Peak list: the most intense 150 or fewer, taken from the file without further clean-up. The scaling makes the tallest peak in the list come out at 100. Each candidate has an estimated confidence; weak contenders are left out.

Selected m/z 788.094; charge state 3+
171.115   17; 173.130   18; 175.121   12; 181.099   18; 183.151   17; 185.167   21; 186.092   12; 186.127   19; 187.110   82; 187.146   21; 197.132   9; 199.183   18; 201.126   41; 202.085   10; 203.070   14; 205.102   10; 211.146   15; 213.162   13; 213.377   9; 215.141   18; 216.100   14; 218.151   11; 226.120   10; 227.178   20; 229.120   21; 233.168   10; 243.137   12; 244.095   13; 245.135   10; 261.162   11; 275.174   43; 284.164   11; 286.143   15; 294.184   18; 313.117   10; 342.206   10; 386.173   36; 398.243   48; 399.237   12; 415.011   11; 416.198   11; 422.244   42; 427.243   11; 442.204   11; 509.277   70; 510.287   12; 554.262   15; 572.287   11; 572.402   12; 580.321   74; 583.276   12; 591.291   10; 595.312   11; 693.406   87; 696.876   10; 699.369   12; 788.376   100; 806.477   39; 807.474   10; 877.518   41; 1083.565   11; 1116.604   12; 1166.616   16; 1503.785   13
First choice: SVVGNDLLSPTLSN(+0.98)SAILASFGAK
Assignment confidence: good
Runners-up: SVVGNDLLSPTLSNSAILASFGAK as its M+1 isotope [speculative]
Modifications: deamidation on N14 | Elemental formula: C104H172N26O36 | Explained intensity: 57% | Cleavages seen: 12 of 23 | Order not shown by the fragments: S1-V2, V3-D6, L7-T11, S13-S15, A23-K24
Peak annotations (first sequence): 693.406 is y7 | 187.110 is b2 | 580.321 is y6 | 509.277 is y5 | 275.174 is y3 | 422.244 is y4 | 201.126 is y2-NH3 | 877.518 is y9 | 806.477 is y8 | 386.173 is int VGND | 229.120 is int DL | 187.146 is int TL-CO | 227.178 is int LL | 199.183 is int LL-CO | 215.141 is int TL | 1166.616 is y12 | 286.143 is int SPT | 554.262 is b6-H2O | 203.070 is int SN(+0.98) | 510.287 is y5 13C | 1083.565 is b11 | 572.287 is b6 | 218.151 is y2 | 205.102 is int FG | 807.474 is y8 13C | 342.206 is int DLL | 197.132 is int TL-H2O

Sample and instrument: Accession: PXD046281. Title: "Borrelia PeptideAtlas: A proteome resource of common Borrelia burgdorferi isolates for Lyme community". This one is from Borreliella burgdorferi. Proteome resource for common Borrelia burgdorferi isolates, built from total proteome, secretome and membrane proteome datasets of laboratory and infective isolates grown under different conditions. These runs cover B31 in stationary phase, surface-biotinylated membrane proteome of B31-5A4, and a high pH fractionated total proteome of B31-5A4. Sample conditions: strain: B31; time: stationary phase; method: Q Exactive.